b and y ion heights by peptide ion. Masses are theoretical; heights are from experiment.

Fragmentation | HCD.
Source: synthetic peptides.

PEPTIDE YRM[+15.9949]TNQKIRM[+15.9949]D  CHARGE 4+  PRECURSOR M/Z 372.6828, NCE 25
134.045 | 10 = y1
234.107 | 23 = b3++
281.080 | 9 = y2
320.172 | 56 = b2
339.684 | 24 = y5++
403.217 | 15 = b9+++
403.713 | 24 = y6++
437.181 | 45 = y3
442.220 | 77 = y10+++
452.229 | 45 = b10+++
460.735 | 100 = y7++
467.207 | 17 = b3
511.258 | 26 = y8++
550.265 | 77 = y4
568.255 | 20 = b4
678.360 | 26 = y5

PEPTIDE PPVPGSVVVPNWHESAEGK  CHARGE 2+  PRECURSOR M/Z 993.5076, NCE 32
195.113 | 25 = b2
204.134 | 5 = y2
294.181 | 77 = b3
391.234 | 6 = b4
491.246 | 21 = y5
620.289 | 9 = y6
634.356 | 14 = b7
683.867 | 6 = b13++
733.424 | 24 = b8
748.388 | 23 = b14++
757.348 | 20 = y7
791.904 | 33 = b15++
832.493 | 41 = b9
846.921 | 29 = y16++
891.944 | 23 = b17++
943.427 | 9 = y8
1043.588 | 5 = b11
1154.522 | 100 = y10
1229.668 | 15 = b12
1253.591 | 18 = y11
1352.659 | 15 = y12
1692.834 | 59 = y16

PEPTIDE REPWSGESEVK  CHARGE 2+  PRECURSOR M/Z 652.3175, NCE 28
147.113 | 36 = y1
246.181 | 50 = y2
286.151 | 13 = b2
375.224 | 2 = y3
421.693 | 3 = b7++
462.256 | 16 = y4
465.209 | 3 = b8++
529.731 | 5 = b9++
569.283 | 7 = b4
579.265 | 1 = b10++
648.320 | 4 = y6
656.315 | 7 = b5
713.337 | 5 = b6
735.352 | 5 = y7
842.379 | 24 = b7
929.411 | 12 = b8
1018.484 | 11 = y9
1058.454 | 100 = b9
1147.527 | 4 = y10
1157.522 | 39 = b10

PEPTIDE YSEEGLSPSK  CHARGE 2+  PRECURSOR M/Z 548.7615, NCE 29
147.113 | 37 = y1
251.103 | 37 = b2
331.198 | 43 = y3
380.145 | 5 = b3
418.230 | 49 = y4
509.188 | 7 = b4
588.335 | 55 = y6
717.378 | 57 = y7
846.420 | 93 = y8
933.452 | 100 = y9

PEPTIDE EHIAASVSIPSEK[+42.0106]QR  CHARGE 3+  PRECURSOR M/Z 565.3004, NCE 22
354.687 | 1 = b7++
380.193 | 3 = b3
393.709 | 100 = y6++
398.203 | 6 = b8++
450.251 | 4 = y7++
454.745 | 1 = b9++
473.283 | 1 = y3
503.272 | 1 = b10++
522.267 | 2 = b5
602.326 | 2 = y4
609.299 | 3 = b6
689.358 | 5 = y5
708.367 | 4 = b7
786.410 | 83 = y6
795.400 | 21 = b8
908.484 | 6 = b9
986.527 | 1 = y8

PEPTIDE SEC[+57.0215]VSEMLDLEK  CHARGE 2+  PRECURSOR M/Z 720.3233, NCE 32
147.113 | 14 = y1
217.082 | 34 = b2
276.155 | 8 = y2
377.113 | 44 = b3
389.239 | 15 = y3
476.181 | 5 = b4
504.266 | 20 = y4
612.286 | 5 = y10++
617.350 | 13 = y5
748.391 | 20 = y6
877.434 | 17 = y7
964.466 | 100 = y8
1063.534 | 29 = y9
1223.565 | 20 = y10